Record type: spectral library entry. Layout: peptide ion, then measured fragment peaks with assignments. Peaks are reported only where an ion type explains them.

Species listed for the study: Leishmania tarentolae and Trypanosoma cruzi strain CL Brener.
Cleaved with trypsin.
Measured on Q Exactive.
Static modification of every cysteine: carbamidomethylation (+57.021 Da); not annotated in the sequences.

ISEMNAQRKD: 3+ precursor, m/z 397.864
862.420,"17" (y(7)+)
845.393,"4" (y(7)-NH3+)
731.382,"22" (y(6)+)
714.357,"8" (y(6)-NH3+)
617.338,"13" (y(5)+)
546.300,"6" (y(4)+)
539.752,"25" (y(9)++)
496.237,"6" (y(8)++)
487.231,"6" (y(8)-H2O++)
484.303,"2" (internal-AQRK)
431.714,"16" (y(7)++)
418.242,"4" (y(3)+)
366.194,"5" (y(6)++)
201.124,"3" (b(2)+)
173.129,"7" (a(2)+)
104.053,"11" (M immonium)
102.056,"3" (E immonium)
86.097,"100" (L/I immonium)
84.081,"4" (K-NH3 immonium)
Match probability: 0.99

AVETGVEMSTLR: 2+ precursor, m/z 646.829
1122.551,"50" (y(10)+)
1104.531,"8" (y(10)-H2O+)
993.508,"63" (y(9)+)
892.460,"73" (y(8)+)
835.436,"27" (y(7)+)
736.369,"63" (y(6)+)
607.328,"27" (y(5)+)
476.283,"22" (y(4)+)
300.159,"8" (b(3)+)
231.098,"6" (internal-ET)
229.121,"4" (internal-VE)
213.088,"6" (internal-ET-H2O)
203.105,"4" (internal-ET-CO)
175.120,"6" (y(1)+)
171.113,"66" (b(2)+)
143.118,"100" (a(2)+)
102.056,"6" (E immonium)
Match probability: 0.99

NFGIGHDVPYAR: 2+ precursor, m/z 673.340
1085.553,"22" (y(10)+ isotope)
1084.548,"20" (y(10)+)
914.446,"100" (y(8)+)
857.430,"19" (y(7)+)
720.371,"54" (y(6)+)
664.821,"21" (prec-NH3++)
616.315,"13" (y(11)++)
605.345,"35" (y(5)+)
542.780,"19" (y(10)++)
506.272,"52" (y(4)+)
457.725,"12" (y(8)++)
429.217,"43" (y(7)++)
319.142,"58" (b(3)+)
262.120,"44" (b(2)+)
234.125,"49" (a(2)+)
Match probability: 0.90

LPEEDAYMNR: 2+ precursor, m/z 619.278
1027.407,"69" (y(8)+)
898.368,"60" (y(7)+)
769.325,"19" (y(6)+)
583.263,"25" (y(4)+)
562.735,"100" (y(9)++)
183.150,"17" (a(2)+)
86.097,"27" (L/I immonium)
Match probability: 0.99

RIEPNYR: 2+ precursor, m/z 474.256
791.409,"10" (y(6)+)
678.318,"6" (y(5)+)
610.332,"13" (b(5)+)
593.306,"3" (b(5)-NH3+)
582.339,"3" (a(5)+)
549.281,"21" (y(4)+)
532.256,"3" (y(4)-NH3+)
465.745,"59" (prec-NH3++)
465.250,"6" (prec-H2O++)
399.236,"29" (b(3)+)
321.155,"3" (y(2)-NH3+)
270.192,"3" (b(2)+)
175.120,"28" (y(1)+)
158.093,"7" (y(1)-NH3+)
157.109,"10" (y(1)-H2O+)
136.076,"14" (Y immonium)
112.087,"9" (R-NH3 immonium)
102.055,"6" (E immonium)
86.097,"100" (L/I immonium)
84.045,"3" (E-H2O immonium)
70.066,"23" (P immonium)
Match probability: 0.99

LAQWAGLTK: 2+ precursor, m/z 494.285
874.483,"12" (y(8)+)
803.443,"11" (y(7)+)
786.421,"13" (y(7)-NH3+)
675.386,"31" (y(6)+)
489.307,"29" (y(5)+)
418.270,"20" (y(4)+)
393.221,"30" (y(7)-H2O++)
361.247,"4" (y(3)+)
315.148,"4" (internal-QW)
313.189,"5" (b(3)+)
248.162,"15" (y(2)+)
230.152,"4" (y(2)-H2O+)
201.125,"4" (y(4)-NH3++)
200.105,"3" (internal-AQ)
185.130,"28" (b(2)+)
157.135,"46" (a(2)+)
147.114,"8" (y(1)+)
129.103,"8" (y(1)-H2O+)
101.072,"34" (Q immonium)
86.098,"100" (L/I immonium)
84.045,"13" (Q-NH3 immonium)
Match probability: 0.99